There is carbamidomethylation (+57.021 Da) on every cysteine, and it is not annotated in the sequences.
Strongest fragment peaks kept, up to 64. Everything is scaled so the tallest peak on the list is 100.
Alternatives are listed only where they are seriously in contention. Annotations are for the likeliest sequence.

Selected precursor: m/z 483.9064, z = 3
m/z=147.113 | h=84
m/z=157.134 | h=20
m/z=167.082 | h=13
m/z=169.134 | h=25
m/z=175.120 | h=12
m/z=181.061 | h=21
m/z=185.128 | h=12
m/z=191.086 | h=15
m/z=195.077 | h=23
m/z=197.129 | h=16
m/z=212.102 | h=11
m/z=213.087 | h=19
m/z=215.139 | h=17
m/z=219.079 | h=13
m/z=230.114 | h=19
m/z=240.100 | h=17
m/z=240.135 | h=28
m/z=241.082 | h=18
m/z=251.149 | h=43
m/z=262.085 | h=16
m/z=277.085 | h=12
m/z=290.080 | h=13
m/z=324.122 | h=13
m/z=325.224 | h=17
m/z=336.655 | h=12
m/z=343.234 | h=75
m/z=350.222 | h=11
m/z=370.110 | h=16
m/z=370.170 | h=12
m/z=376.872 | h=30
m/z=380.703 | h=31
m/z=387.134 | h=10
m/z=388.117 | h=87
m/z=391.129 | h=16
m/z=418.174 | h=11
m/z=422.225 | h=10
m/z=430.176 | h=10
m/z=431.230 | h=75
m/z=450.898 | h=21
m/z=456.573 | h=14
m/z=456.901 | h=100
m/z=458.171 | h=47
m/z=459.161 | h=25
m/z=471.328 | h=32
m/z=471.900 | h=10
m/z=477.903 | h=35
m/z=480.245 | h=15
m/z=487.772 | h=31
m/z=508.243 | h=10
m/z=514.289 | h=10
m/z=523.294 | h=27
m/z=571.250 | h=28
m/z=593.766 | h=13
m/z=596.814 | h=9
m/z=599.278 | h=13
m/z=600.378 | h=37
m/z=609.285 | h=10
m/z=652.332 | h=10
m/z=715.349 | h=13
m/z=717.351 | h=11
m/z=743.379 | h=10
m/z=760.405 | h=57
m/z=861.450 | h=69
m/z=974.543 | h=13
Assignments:
- y1, 147.113
- AL-CO internal, 157.134
- PV-CO internal, 169.134
- AL internal, 185.128
- M(+15.99)A-CO internal, 191.086
- PV internal, 197.129
- LT internal, 215.139
- M(+15.99)A internal, 219.079
- a2, 230.114
- b2-H2O, 240.100
- b2-NH3, 241.082
- TC internal, 262.085
- EM(+15.99) internal, 277.085
- CE internal, 290.080
- y3-H2O, 325.224
- y3, 343.234
- y6²⁺, 380.703
- b3-H2O, 387.134
- b3-NH3, 388.117
- TCE internal, 391.129
- CEK internal, 418.174
- y7-H2O²⁺, 422.225
- y7²⁺, 431.230
- b4-H2O, 458.171
- b4-NH3, 459.161
- y4, 471.328
- p-H2O³⁺, 477.903
- y8²⁺, 487.772
- y9-H2O²⁺, 514.289
- y9²⁺, 523.294
- b5-H2O, 571.250
- b10-H2O²⁺, 593.766
- y10²⁺, 596.814
- y5, 600.378
- y11-H2O²⁺, 652.332
- y6-NH3, 743.379
- y6, 760.405
- y7, 861.450
- y8, 974.543
Shortlist:
1. QEM(+15.99)ALTCEKPVK (prob. 99%)
PTMs: oxidation on M3; Calculated monoisotopic mass: 1448.7003 Da; Share of listed intensity explained: 69%; Bond coverage: 9 of 11; From protein: Multimerin-1 (Mmrn1, B2RPV6); Measured neutral mass: 1448.697 Da

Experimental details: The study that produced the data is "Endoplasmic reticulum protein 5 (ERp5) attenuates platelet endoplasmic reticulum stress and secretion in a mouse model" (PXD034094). The material is from Mus musculus. The sample: genotype: wild type; material: platelet releasate; treatment: thrombin 0.5 U/ml; time: 5 min; sex: male. Digest: trypsin. Fragment spectra were generated by HCD and measured on Q Exactive HF.